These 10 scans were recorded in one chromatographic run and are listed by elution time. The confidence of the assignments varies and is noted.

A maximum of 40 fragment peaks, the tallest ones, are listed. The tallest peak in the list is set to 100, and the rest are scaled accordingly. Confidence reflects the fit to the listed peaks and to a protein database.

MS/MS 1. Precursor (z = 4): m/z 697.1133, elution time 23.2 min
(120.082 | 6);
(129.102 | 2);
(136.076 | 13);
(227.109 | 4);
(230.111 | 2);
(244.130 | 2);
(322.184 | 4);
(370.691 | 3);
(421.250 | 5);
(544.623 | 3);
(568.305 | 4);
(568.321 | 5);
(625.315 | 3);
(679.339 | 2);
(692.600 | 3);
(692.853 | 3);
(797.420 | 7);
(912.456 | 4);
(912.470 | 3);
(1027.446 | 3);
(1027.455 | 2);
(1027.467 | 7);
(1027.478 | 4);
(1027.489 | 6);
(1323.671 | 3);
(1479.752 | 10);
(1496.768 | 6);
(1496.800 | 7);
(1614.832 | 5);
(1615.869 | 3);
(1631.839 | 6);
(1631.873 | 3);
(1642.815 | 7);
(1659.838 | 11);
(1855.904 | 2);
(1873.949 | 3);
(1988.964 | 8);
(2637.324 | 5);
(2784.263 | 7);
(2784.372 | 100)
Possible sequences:
1. SRPGRGEPRFISVGYVDDTQFVRF (90%)
Mass error: +5.2 ppm | Matched intensity: 42% | Backbone bonds with an ion: 9 of 23 | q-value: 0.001
Peaks accounted for: immonium Y (136.08), b15 (1659.84), b14-NH3 (1479.75), b18 (1988.96), y6 (797.42), b14 (1496.80), b15-NH3 (1642.82), y8 (1027.49), immonium F (120.08), y4 (568.32), y3 (421.25), y2 (322.18), y7 (912.46), b2-NH3 (227.11), p-NH3 4+ (692.85), b17 (1873.95), b12-NH3 (1323.67), b7 2+ (370.69), p-H2O 4+ (692.60), b17 3+ (625.32), y5-NH3 (679.34), b17-H2O (1855.90)

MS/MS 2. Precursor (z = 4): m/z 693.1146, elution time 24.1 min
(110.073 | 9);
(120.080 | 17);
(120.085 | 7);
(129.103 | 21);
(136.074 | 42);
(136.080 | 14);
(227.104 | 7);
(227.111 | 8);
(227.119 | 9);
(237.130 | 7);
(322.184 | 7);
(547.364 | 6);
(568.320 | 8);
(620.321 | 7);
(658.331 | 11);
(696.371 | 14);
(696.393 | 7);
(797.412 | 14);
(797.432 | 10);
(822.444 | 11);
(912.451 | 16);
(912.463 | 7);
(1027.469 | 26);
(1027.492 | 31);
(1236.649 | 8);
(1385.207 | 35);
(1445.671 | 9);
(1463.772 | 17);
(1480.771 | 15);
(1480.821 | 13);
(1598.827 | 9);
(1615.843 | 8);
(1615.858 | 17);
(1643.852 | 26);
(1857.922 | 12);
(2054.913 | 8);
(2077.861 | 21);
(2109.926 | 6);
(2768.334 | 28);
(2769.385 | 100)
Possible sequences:
1. SRPGRGEPRFIAVGYVDDTQFVRF (90%)
Mass error: +5.3 ppm | Matched intensity: 34% | Backbone bonds with an ion: 8 of 23 | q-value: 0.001
Peaks accounted for: immonium Y (136.07), y8 (1027.49), b15 (1643.85), b14-NH3 (1463.77), immonium F (120.08), b14 (1480.82), b18 3+ (658.33), b15 2+ (822.44), y6 (797.43), b11-NH3 (1236.65), y4 (568.32), b2-NH3 (227.11), y5 (696.39), y2 (322.18), y7 (912.46)

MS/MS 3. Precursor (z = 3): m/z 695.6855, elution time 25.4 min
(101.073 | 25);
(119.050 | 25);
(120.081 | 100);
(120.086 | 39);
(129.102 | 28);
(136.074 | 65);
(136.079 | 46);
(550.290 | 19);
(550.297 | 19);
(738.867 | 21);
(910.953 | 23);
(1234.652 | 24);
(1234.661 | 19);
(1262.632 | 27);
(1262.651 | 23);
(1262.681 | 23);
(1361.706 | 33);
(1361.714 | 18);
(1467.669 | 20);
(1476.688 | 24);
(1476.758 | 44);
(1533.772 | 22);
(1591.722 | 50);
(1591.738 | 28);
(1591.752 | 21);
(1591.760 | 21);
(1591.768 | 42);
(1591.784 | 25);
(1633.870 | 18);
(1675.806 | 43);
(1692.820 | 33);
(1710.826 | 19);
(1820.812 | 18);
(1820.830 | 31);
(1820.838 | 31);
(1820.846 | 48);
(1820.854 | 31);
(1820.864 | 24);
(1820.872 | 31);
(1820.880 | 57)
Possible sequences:
1. RGEPRFISVGYVDDTQFV (90%)
Mass error: +0.9 ppm | Matched intensity: 39% | Backbone bonds with an ion: 7 of 17 | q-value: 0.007
Peaks accounted for: immonium F (120.08), immonium Y (136.07), b16 (1820.88), b13 (1476.76), b15-NH3 (1675.81), b15 (1692.82), b14 (1591.78), b16 2+ (910.95), b11 (1262.65), b13 2+ (738.87), b10 2+ (550.30), a11 (1234.66), b12 (1361.71)

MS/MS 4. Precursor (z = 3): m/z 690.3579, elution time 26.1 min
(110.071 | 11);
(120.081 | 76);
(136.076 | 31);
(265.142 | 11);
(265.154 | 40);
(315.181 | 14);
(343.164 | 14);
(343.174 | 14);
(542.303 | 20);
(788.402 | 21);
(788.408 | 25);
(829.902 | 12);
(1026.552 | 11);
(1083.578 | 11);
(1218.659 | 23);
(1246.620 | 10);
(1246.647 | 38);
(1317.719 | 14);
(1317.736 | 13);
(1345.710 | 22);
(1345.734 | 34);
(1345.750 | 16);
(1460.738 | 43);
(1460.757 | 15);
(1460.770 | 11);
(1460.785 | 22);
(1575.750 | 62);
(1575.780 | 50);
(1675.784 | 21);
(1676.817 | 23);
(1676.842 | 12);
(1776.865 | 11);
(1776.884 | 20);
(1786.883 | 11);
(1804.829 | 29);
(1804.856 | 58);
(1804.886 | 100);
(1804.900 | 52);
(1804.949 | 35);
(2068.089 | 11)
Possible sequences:
1. RGEPRFIAVGYVDDTQFV (90%)
Mass error: +6.8 ppm | Matched intensity: 42% | Backbone bonds with an ion: 8 of 17 | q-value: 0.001
Peaks accounted for: immonium F (120.08), b16 (1804.90), b14 (1575.78), y2 (265.15), b11 (1246.65), b12 (1345.73), immonium Y (136.08), b14 2+ (788.40), b10 2+ (542.30), b3 (343.17), a3 (315.18), a12 (1317.74), b15 (1676.84), b15-H2O 2+ (829.90), b16-H2O (1786.88), b13 (1460.77)

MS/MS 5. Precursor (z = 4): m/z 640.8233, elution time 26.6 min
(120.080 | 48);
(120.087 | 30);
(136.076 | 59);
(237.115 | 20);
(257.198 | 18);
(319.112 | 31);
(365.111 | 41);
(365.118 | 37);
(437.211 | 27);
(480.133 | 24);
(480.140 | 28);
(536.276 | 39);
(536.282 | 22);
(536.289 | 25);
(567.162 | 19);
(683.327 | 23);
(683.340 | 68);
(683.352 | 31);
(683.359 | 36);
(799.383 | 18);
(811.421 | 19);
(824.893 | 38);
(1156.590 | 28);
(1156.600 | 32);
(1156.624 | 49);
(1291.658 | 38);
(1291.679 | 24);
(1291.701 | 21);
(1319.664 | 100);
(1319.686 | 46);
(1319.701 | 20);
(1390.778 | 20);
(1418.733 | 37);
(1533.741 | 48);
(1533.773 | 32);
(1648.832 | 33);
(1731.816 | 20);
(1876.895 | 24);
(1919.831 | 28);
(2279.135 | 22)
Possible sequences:
1. GRGEPRFISVGYVDDTQFVRFD (90%)
Mass error: +5.3 ppm | Matched intensity: 35% | Backbone bonds with an ion: 9 of 21 | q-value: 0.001
Peaks accounted for: immonium Y (136.08), b11 (1156.62), immonium F (120.08), b12 (1319.69), b15 2+ (824.89), b13 (1418.73), b15 (1648.83), b14 (1533.77), y5 (683.35), y3 (437.21), y4 (536.28), b16-H2O (1731.82), y6 (811.42)

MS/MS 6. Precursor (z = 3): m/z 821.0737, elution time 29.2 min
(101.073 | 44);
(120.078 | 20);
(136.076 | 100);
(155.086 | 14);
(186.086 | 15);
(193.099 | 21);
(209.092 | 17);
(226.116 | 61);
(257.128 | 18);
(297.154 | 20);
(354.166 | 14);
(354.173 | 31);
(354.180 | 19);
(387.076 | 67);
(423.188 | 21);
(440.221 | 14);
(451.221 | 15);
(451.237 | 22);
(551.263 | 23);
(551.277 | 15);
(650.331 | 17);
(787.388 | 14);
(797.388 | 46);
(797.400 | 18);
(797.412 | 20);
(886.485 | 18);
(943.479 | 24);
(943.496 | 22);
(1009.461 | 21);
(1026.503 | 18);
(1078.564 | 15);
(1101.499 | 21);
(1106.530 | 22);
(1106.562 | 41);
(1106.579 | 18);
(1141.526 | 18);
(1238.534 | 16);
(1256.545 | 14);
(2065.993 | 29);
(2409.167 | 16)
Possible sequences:
1. GEPRFISVGYVDDTQFVRFDN (90%)
Mass error: +11.5 ppm | Matched intensity: 38% | Backbone bonds with an ion: 10 of 20 | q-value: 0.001
Peaks accounted for: immonium Y (136.08), b10 (1106.56), y4 (551.26), b9 (943.50), y8-NH3 (1009.46), immonium F (120.08), y9 (1141.53), y8 (1026.50), b8 (886.49), y6 (797.40), y5 (650.33), y10-H2O (1238.53), a10 (1078.56), b4 (440.22), y10 (1256.55)

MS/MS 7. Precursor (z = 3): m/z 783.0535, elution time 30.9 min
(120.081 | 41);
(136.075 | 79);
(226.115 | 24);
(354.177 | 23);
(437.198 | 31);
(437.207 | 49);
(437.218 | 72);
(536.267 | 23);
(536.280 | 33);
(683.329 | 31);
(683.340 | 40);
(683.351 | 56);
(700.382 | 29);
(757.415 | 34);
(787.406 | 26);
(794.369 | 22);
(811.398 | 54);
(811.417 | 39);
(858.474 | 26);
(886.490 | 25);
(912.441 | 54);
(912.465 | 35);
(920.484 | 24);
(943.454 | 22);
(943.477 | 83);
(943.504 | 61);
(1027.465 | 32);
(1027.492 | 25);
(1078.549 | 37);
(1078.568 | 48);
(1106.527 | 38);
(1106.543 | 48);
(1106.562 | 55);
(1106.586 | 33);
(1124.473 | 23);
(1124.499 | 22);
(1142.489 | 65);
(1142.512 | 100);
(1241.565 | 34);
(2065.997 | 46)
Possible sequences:
1. GEPRFISVGYVDDTQFVRFD (99%)
Mass error: +4.5 ppm | Matched intensity: 49% | Backbone bonds with an ion: 12 of 19 | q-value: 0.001
Peaks accounted for: y9 (1142.51), immonium Y (136.08), y3 (437.22), b9 (943.50), y5 (683.35), b10 (1106.56), a10 (1078.57), immonium F (120.08), y6 (811.42), y7 (912.47), y10 (1241.57), y4 (536.28), b6 (700.38), b7 (787.41), y8 (1027.49), b8 (886.49), y6-NH3 (794.37), y9-H2O (1124.50)

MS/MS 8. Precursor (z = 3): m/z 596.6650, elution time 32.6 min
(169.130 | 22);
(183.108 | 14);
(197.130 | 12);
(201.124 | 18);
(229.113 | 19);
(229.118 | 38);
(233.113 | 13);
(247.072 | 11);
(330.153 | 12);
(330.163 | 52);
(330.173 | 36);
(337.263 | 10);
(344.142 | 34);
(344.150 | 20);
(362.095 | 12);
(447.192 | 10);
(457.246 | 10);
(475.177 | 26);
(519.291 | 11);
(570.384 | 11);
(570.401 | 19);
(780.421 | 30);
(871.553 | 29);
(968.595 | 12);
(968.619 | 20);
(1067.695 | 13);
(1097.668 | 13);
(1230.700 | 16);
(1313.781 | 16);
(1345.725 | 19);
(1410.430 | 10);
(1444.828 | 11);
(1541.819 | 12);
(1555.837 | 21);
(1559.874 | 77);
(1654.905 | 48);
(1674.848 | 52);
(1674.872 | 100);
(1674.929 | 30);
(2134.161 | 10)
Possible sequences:
1. LDDMISTLKKISIPVD (90%)
Mass error: -1.0 ppm | Matched intensity: 57% | Backbone bonds with an ion: 8 of 15 | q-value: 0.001
Peaks accounted for: y15 (1674.87), y14 (1559.87), y3 (330.16), b15 (1654.91), b2 (229.12), b3 (344.14), y14 2+ (780.42), b4 (475.18), b14 (1555.84), b12 (1345.73), a2 (201.12), y12 (1313.78), y2 (233.11), DDM internal (362.10), y14-H2O (1541.82), y13 (1444.83), DM internal (247.07)

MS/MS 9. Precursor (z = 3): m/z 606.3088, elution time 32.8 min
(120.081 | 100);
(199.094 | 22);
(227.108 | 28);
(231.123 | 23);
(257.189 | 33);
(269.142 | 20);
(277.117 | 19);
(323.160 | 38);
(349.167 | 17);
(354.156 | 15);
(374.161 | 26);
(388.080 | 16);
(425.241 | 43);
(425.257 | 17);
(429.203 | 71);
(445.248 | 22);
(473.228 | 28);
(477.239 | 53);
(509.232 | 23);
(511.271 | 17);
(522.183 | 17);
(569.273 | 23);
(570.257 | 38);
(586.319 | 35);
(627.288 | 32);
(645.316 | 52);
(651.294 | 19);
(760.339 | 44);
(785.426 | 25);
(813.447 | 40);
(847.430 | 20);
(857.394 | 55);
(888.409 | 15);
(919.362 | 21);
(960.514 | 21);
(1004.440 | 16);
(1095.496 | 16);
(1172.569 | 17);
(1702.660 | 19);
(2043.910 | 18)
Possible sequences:
1. FPEVIINFPDPAQKSD (90%)
Mass error: +0.1 ppm | Matched intensity: 46% | Backbone bonds with an ion: 7 of 15 | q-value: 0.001
Peaks accounted for: immonium F (120.08), y8 2+ (429.20), y8 (857.39), y6 (645.32), y7 (760.34), b7 (813.45), y6 2+ (323.16), b5 (586.32), b4 (473.23), PDPAQ internal (509.23), b8 (960.51), y3 (349.17), b10 (1172.57)

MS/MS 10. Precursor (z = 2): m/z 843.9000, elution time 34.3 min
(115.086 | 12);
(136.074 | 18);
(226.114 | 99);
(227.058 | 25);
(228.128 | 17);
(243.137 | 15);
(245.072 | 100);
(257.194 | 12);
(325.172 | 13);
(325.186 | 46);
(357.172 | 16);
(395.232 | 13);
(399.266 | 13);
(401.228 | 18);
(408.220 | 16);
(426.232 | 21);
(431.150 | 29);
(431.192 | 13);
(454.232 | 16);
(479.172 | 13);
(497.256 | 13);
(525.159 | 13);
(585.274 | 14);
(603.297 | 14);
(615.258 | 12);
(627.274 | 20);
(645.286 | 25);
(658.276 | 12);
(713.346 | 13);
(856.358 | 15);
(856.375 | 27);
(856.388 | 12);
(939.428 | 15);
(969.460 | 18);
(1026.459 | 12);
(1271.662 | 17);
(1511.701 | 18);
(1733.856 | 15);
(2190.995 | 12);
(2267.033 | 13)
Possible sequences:
1. EVPQVTWEDIGGLED (55%)
2. anything else (45%)
Peaks accounted for: y2-H2O (245.07), a4 (426.23), b8 (969.46), b4 (454.23), y6 (603.30)

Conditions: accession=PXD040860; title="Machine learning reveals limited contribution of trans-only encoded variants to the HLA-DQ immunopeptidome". The sample analysed here came from Homo sapiens. The sample: run type: fraction series; strain: IHW09061; material: HLA-homozygous B lymphoblastoid cells; medium: RPMI with 15% fetal bovine serum and sodium pyruvate; extract: HLA-DQ-bound peptides (SPVL3 antibody affinity eluate); fraction: RP-HPLC fraction 24. The workflow contained no protease digestion step. MS used: TripleTOF 5600.